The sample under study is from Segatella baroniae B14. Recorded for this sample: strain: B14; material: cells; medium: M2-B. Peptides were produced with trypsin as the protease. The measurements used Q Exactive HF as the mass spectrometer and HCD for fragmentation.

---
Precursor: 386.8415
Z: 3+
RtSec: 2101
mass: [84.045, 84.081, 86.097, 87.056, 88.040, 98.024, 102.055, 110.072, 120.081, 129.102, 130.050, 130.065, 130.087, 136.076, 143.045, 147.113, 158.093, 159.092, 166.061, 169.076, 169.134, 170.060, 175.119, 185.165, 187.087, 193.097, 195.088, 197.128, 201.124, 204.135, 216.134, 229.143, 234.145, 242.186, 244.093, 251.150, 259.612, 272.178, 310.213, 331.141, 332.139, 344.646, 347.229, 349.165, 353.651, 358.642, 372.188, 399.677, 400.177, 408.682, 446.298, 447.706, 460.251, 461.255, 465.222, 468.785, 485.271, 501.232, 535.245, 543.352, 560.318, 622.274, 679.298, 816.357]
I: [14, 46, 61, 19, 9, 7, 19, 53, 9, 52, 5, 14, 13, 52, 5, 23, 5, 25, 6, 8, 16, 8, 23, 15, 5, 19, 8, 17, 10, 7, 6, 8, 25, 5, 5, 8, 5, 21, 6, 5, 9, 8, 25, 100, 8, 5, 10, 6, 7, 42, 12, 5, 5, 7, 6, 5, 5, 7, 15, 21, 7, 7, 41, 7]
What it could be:
1. NDIHGSWC(pam)R 0.90
Formula: C48H71N17O15S; From protein: Thiol oxidoreductase (PBR_0669, D8DZR2); Protein positions: 507-515; Species: Segatella baroniae; Observed mass: 1157.503 Da; Order taken from the database: N1-D2
Assigned peaks: {"175.119": "y1+", "349.165": "y2+", "535.245": "y3+", "622.274": "y4+", "679.298": "y5+", "816.357": "y6+", "408.682": "y6++", "465.222": "y7++", "158.093": "y1-NH3+", "332.139": "y2-NH3+", "259.612": "y3-NH3++", "399.677": "y6-H2O++", "87.056": "a1+", "195.088": "int HG", "251.150": "int IH", "331.141": "int GSW", "86.097": "immonium L/I", "88.040": "immonium D", "110.072": "immonium H", "159.092": "immonium W"}